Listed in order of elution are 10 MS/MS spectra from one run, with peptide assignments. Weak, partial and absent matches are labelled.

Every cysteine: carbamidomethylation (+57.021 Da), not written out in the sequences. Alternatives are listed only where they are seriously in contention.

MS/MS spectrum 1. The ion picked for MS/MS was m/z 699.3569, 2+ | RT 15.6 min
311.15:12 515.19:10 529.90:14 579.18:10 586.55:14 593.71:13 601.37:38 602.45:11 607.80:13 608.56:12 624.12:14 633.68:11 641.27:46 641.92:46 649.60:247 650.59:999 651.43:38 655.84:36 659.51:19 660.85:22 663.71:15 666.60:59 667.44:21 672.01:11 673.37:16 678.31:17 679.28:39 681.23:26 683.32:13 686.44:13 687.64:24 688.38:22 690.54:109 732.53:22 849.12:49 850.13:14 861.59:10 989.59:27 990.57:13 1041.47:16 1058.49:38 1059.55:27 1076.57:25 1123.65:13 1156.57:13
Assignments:
649.60 → b5-NH3
650.59 → parent-H3PO4++
666.60 → b5
667.44 → b5 M+1
690.54 → parent-H2O++
732.53 → y7
989.59 → y9
990.57 → y9 M+1
1058.49 → y10-H3PO4
1059.55 → y10-H3PO4 M+1
Ranked matches:
1) LKS(ph)KESLQEAGK - secure
Monoisotopic mass: 1396.6963 Da
Precursor mass error: +2.1 ppm
Organism: Mus musculus
Neutral mass: 1396.699 Da

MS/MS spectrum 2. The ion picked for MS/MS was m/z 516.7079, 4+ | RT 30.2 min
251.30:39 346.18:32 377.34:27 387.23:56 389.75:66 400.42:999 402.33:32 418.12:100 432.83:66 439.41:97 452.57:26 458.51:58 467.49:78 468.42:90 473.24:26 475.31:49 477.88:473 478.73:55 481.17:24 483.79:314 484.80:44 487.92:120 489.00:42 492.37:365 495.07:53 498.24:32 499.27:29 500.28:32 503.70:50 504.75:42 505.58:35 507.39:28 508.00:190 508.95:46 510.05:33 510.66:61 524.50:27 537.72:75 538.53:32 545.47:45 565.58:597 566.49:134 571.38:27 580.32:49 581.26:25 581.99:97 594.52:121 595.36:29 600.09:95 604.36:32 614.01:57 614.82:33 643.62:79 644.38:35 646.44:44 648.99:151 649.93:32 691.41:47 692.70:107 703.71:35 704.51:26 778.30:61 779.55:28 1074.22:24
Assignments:
439.41 → y7++
475.31 → y3
492.37 → parent-H3PO4++++
537.72 → b9++
545.47 → b10-H3PO4++
581.99 → y10++
594.52 → b10++
604.36 → y4
646.44 → y11++
691.41 → y5
778.30 → y6
1074.22 → b9
Ranked matches:
1) SHS(ph)HEDEDGIVSSEYHR - uncertain
2) S(ph)HSHEDEDGIVSSEYHR - uncertain
Same sequence; the site is what is uncertain.
Organism: Mus musculus
Neutral mass: 2062.802 Da

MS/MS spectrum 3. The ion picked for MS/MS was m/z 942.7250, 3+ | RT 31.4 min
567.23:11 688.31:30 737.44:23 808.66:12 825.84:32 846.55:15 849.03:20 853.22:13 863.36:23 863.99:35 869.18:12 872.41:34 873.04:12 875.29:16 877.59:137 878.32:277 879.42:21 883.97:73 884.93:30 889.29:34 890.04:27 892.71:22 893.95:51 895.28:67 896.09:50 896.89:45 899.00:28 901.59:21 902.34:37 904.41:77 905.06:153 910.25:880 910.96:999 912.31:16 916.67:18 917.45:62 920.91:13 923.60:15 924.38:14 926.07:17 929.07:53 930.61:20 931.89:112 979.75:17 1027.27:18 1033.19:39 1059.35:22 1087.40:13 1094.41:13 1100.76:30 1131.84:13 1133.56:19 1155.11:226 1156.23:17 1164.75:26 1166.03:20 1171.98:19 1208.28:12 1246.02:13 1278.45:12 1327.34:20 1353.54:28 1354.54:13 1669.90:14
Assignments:
737.44 → y12++
889.29 → b15-H3PO4++
904.41 → b7-NH3
910.25 → parent-H3PO4+++
1155.11 → b20-H3PO4++
1353.54 → b11
1354.54 → b11 M+1
Ranked matches:
1) RPEDQS(ph)QDSTEM(ox)DFISGMKQMNR - outside chance
2) RPEDQS(ph)QDSTEMDFISGMKQM(ox)NR - outside chance
3) RPEDQS(ph)QDSTEMDFISGM(ox)KQMNR - outside chance
Same sequence; the site is what is uncertain.
Neutral mass: 2825.153 Da

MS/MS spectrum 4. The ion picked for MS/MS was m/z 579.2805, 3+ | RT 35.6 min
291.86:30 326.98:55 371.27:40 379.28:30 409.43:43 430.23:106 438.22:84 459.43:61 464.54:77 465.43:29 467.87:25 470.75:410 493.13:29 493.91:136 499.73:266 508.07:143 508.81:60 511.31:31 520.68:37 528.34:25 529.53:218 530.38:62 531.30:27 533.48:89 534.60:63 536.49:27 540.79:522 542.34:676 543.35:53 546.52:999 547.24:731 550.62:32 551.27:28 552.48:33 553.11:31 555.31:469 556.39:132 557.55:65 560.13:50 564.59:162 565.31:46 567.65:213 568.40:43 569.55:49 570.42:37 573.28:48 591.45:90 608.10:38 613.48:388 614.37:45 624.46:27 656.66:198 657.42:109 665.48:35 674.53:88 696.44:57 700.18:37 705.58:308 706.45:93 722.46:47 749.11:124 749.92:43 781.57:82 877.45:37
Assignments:
326.98 → b3
371.27 → y3
430.23 → y7++ or b8-H2O++
438.22 → y11+++ or y12-H3PO4+++
470.75 → y12+++
508.07 → b9++ or y8++
511.31 → b5
542.34 → b10-H3PO4++ or y14+++
546.52 → parent-H3PO4+++
555.31 → y5
556.39 → y5 M+1
564.59 → y10-H3PO4++ or y9++
591.45 → b10++
613.48 → y10++
624.46 → y6-H3PO4
656.66 → y12-H3PO4++ or y11++
674.53 → b12-H2O++
705.58 → y12++
722.46 → y6
749.11 → y13++
781.57 → b14++
877.45 → b8
Ranked matches:
1) (pyro)-QQSPSPIRHS(ph)PSPVR - secure
Monoisotopic mass: 1734.8203 Da
Precursor mass error: -0.4 ppm
Organism: Mus musculus
Neutral mass: 1734.820 Da

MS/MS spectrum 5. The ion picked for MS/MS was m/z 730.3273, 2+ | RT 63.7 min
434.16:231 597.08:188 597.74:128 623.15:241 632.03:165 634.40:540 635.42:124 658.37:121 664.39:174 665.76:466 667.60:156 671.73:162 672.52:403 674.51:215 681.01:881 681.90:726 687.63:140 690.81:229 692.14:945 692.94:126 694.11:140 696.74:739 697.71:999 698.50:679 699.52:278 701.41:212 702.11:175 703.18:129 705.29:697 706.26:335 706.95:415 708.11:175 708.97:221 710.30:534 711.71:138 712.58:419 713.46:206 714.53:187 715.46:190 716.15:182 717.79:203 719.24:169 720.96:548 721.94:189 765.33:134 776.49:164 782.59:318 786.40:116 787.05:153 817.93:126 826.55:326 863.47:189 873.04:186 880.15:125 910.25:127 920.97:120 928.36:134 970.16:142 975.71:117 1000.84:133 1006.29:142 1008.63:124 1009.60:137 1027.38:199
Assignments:
681.01 → parent-H3PO4++
692.14 → y6
Ranked matches:
1) S(ph)DDTVVAIPYGSR - outside chance
2) SDDT(ph)VVAIPYGSR - outside chance
Same sequence; the site is what is uncertain.
Neutral mass: 1458.640 Da

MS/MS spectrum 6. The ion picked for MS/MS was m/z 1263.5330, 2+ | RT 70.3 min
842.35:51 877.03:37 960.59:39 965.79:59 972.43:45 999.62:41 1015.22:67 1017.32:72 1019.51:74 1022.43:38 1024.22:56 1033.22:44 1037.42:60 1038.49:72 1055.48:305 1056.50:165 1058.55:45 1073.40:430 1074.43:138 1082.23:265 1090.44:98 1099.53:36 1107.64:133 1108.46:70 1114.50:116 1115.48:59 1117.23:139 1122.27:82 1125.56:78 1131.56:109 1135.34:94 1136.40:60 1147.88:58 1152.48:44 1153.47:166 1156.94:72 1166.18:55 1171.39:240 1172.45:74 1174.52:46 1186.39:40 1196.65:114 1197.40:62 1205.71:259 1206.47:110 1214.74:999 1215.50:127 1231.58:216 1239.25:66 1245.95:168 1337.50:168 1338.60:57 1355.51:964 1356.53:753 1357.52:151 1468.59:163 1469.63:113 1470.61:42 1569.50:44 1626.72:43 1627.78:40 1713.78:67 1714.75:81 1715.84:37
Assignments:
1017.32 → y9
1073.40 → b11-H3PO4
1074.43 → b11-H3PO4 M+1
1082.23 → b22-H3PO4++
1107.64 → y22-H3PO4++
1114.50 → y10
1115.48 → y10 M+1
1125.56 → b23-H3PO4++
1153.47 → b11-H2O or y11-H2O
1171.39 → y11 or b11
1214.74 → parent-H3PO4++
1337.50 → b13-H2O or y13-H2O
1355.51 → y13
1356.53 → y13 M+1
1468.59 → y14
1469.63 → y14 M+1
1626.72 → y16
1627.78 → y16 M+1
1713.78 → y17
1714.75 → y17 M+1
Ranked matches:
1) TLSQSS(ph)ESGTLPSGPPGHTMEVSC - uncertain
2) TLSQS(ph)SESGTLPSGPPGHTMEVSC - uncertain
Same sequence; the site is what is uncertain.
Neutral mass: 2525.051 Da

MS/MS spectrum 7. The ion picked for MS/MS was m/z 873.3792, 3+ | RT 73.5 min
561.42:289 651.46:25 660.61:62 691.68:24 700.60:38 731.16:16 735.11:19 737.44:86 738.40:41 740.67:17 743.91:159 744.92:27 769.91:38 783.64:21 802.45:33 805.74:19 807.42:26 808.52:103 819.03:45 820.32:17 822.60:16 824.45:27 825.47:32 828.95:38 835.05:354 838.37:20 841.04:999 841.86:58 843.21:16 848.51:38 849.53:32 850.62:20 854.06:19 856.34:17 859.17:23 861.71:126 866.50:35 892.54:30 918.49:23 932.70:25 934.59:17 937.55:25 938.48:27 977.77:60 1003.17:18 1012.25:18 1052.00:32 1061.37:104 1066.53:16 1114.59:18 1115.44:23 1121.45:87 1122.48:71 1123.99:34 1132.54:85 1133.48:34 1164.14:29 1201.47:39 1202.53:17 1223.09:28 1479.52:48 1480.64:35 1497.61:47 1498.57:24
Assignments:
561.42 → y10++
700.60 → b13-H3PO4++
737.44 → y6
738.40 → y6 M+1
743.91 → y13++
841.04 → parent-H3PO4+++
848.51 → y7-H2O
866.50 → y7
892.54 → b17-H3PO4++
918.49 → b8
937.55 → y8
1061.37 → y18++
1121.45 → y10
1122.48 → y10 M+1
1123.99 → b21-H3PO4++
1132.54 → b10
1133.48 → b10 M+1
1497.61 → b13
1498.57 → b13 M+1
Ranked matches:
1) (pyro)-QSLGES(ph)PRTLS(ph)PTPSAEGYQDVR - favoured
2) (pyro)-QS(ph)LGESPRTLS(ph)PTPSAEGYQDVR - outside chance
3) (pyro)-QSLGESPRT(ph)LS(ph)PTPSAEGYQDVR - outside chance
4) (pyro)-QSLGES(ph)PRTLSPT(ph)PSAEGYQDVR - outside chance
Same sequence; the site is what is uncertain.
Organism: Mus musculus
Neutral mass: 2617.116 Da

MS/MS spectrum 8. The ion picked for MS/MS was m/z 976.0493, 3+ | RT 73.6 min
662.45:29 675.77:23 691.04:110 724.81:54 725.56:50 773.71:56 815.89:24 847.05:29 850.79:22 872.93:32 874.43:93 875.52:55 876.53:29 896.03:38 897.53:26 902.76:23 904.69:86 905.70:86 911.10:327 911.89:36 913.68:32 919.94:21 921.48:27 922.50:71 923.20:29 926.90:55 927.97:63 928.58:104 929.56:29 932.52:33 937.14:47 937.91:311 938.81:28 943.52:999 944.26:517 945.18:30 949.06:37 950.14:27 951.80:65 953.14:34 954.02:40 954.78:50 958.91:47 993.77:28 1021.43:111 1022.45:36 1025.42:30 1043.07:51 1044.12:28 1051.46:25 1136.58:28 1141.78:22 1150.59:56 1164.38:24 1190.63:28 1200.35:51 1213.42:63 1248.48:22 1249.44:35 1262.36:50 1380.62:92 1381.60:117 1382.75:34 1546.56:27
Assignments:
662.45 → y6
691.04 → y12++
724.81 → b14-H3PO4++
847.05 → b16-H3PO4++
874.43 → y8
875.52 → y8 M+1
896.03 → b16++
904.69 → b17-H3PO4++
911.10 → b9-H3PO4
943.52 → parent-H3PO4+++
944.26 → b17-H2O++
1021.43 → y9
1022.45 → y9 M+1
1025.42 → b10-H3PO4
1043.07 → y18++
1136.58 → y10
1190.63 → b21++
1380.62 → y12
1546.56 → b14
Ranked matches:
1) M(ox)GQAGS(ph)TIS(ph)NSHAQPFDFPDDSQNAK - uncertain
2) M(ox)GQAGS(ph)TISNS(ph)HAQPFDFPDDSQNAK - outside chance
3) M(ox)GQAGST(ph)IS(ph)NSHAQPFDFPDDSQNAK - outside chance
4) M(ox)GQAGST(ph)ISNS(ph)HAQPFDFPDDSQNAK - outside chance
Same sequence; the site is what is uncertain.
Organism: Mus musculus
Neutral mass: 2925.126 Da

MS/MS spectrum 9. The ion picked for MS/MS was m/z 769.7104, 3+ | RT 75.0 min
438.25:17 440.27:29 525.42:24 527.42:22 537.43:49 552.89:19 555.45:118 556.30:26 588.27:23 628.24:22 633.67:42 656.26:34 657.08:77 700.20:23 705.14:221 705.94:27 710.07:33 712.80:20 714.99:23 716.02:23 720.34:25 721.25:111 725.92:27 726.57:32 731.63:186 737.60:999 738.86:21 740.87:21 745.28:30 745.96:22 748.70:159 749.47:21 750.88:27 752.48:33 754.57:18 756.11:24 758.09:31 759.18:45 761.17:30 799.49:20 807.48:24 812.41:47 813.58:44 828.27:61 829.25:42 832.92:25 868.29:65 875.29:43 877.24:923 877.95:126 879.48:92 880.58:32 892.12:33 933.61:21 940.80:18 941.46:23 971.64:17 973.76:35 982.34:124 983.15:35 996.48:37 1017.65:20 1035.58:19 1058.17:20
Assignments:
525.42 → y5
555.45 → b6
556.30 → b6 M+1
748.70 → y15++
812.41 → b8
877.24 → y17++
879.48 → y9
880.58 → y9 M+1
982.34 → y19++
996.48 → b10
Ranked matches:
1) VSSAPIPCPSPS(ph)PAPSAVPSPPK - favoured
2) VSSAPIPCPS(ph)PSPAPSAVPSPPK - outside chance
Same sequence; the site is what is uncertain.
Organism: Mus musculus
Neutral mass: 2306.109 Da

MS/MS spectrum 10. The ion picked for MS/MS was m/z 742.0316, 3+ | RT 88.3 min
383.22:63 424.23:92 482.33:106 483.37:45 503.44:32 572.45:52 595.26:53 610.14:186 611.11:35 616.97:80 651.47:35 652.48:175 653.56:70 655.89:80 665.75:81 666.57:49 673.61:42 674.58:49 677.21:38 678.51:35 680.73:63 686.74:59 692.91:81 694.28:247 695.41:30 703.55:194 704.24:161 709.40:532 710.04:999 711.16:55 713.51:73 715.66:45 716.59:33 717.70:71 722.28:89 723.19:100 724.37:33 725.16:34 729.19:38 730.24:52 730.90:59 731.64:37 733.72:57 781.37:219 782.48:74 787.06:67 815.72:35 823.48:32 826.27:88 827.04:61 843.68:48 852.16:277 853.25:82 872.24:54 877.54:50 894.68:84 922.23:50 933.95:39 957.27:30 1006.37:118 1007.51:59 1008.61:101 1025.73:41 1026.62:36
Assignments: none
Ranked matches: no reliable match
Neutral mass: 2223.073 Da

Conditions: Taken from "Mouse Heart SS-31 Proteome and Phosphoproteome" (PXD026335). Material from Mus musculus was analysed. Recorded for this sample: material: heart; extract: phosphopeptide enrichment (Fe-IMAC); method: LTQ Orbitrap Velos, CID ion trap MS/MS. Protease for the digest: trypsin. How were the ions fragmented? By CID. Fragment tolerance: 0.5 m/z.